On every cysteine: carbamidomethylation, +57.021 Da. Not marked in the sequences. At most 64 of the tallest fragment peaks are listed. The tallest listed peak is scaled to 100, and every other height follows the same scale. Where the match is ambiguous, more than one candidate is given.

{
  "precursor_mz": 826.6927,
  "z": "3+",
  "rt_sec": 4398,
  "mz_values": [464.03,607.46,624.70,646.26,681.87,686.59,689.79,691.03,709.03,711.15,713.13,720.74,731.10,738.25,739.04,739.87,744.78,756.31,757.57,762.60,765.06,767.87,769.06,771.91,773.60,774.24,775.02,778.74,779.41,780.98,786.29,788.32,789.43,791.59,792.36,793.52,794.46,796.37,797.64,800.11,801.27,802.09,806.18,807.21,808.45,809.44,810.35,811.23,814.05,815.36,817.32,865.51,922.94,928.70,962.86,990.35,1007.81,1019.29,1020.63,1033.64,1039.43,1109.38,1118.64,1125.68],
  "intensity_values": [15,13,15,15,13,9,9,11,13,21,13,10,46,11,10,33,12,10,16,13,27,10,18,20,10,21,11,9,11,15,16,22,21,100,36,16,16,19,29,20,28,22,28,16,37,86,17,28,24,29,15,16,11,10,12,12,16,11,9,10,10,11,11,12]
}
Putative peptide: DALLGETCEDNLQCAGPGLECR
Probability: 0.90
Mods: only the fixed ones; Monoisotopic mass: 2477.0621 Da; Mass error: -2.4 ppm; Explained intensity: 6%; Bond coverage: 5 of 21; Residues the ladder does not order: D1-L4, G5-Q13, C14-A15, G16-P17, G18-L19, E20-R22
Interpreted peaks: y3 at 464.03; y7 at 788.32; b17++ at 922.94; y9 at 1019.29; y18++ at 1033.64

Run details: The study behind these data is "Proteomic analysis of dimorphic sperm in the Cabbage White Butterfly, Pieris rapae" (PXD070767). Sample organism: Pieris rapae rapae. Conditions of this sample: health: wild-caught adult male. The peptides result from digestion with trypsin. Which instrument and fragmentation? Orbitrap Fusion Lumos and CID. Fragment m/z values are accurate only to about 0.5.